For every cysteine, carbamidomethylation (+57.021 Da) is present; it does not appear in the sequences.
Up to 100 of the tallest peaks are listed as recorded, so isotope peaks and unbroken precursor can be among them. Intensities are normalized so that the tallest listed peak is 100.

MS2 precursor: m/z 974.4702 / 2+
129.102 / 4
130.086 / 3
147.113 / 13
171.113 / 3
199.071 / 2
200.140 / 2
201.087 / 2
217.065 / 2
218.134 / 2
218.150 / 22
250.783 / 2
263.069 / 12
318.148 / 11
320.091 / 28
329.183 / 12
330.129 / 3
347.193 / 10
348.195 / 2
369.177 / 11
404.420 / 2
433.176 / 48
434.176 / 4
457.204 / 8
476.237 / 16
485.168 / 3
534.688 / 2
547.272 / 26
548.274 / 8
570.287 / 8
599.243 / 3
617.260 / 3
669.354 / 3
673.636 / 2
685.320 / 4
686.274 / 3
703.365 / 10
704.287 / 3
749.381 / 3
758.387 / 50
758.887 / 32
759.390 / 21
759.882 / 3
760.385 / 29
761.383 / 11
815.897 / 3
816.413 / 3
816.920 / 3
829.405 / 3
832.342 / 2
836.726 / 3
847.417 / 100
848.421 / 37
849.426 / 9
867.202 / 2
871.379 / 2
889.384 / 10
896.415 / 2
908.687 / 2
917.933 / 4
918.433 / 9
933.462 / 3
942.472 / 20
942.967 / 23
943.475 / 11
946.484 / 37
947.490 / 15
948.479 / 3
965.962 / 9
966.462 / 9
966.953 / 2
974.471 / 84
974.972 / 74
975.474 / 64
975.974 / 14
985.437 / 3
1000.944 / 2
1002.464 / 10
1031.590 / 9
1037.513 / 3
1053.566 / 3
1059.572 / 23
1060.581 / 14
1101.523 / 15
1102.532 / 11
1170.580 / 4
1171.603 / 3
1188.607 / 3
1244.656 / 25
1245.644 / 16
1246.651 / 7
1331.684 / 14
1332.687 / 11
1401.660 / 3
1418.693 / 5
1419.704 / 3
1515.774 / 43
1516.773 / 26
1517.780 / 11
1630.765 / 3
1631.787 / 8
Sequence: IGM(+15.99)DPSSGQLVSGGVAEEAK (99%)
Modifications: oxidation on M3
Elemental formula: C80H134N22O32S
Theoretical neutral mass: 1946.9255 Da
Error: +0.2 ppm
Share of listed intensity explained: 91%
Bonds covered: 17 of 19
Protein: 2-iminobutanoate/2-iminopropanoate deaminase (RIDA, P52758)
Ion assignments: 147.11 [y1], 218.15 [y2], 347.19 [y3], 476.24 [y4], 547.27 [y5], 703.37 [y7], 760.39 [y8], 847.42 [y9], 946.48 [y10], 1059.57 [y11], 1244.66 [y13], 1331.68 [y14], 1418.69 [y15], 1515.77 [y16], 758.39 [y16++], 815.90 [y17++], 917.93 [y19++], 171.11 [b2], 318.15 [b3], 433.18 [b4], 617.26 [b6], 704.29 [b7], 889.38 [b9], 1002.46 [b10], 1101.52 [b11], 1401.66 [b15], 129.10 [y1-H2O], 130.09 [y1-NH3], 200.14 [y2-H2O], 329.18 [y3-H2O], 829.41 [y9-H2O], 749.38 [y16-H2O++], 369.18 [b4-CH4SO], 599.24 [b6-H2O], 686.27 [b7-H2O], 985.44 [b10-NH3], 942.47 [precursor-CH4SO++], 965.96 [precursor-NH3++], 974.47 [precursor++], 201.09 [internal AE], 263.07 [internal M(+15.99)D], 320.09 [internal GM(+15.99)D], 330.13 [internal AEE], 457.20 [internal PSSGQ], 570.29 [internal PSSGQL], 348.20 [y3 isotope], 434.18 [b4 isotope], 548.27 [y5 isotope], 758.89 [y16++ isotope], 759.39 [y16++ 2nd isotope], 761.38 [y8 isotope], 848.42 [y9 isotope], 849.43 [y9 2nd isotope], 918.43 [y19++ isotope], 942.97 [precursor-CH4SO++ isotope], 943.48 [precursor-CH4SO++ 2nd isotope], 947.49 [y10 isotope], 966.46 [precursor-NH3++ isotope], 974.97 [precursor++ isotope], 975.47 [precursor++ 2nd isotope], 975.97 [precursor++ 3rd isotope], 1060.58 [y11 isotope], 1102.53 [b11 isotope], 1332.69 [y14 isotope], 1419.70 [y15 isotope], 1516.77 [y16 isotope], 1517.78 [y16 2nd isotope]

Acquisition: The sample under study is from Homo sapiens. For these spectra the fragmentation method was HCD.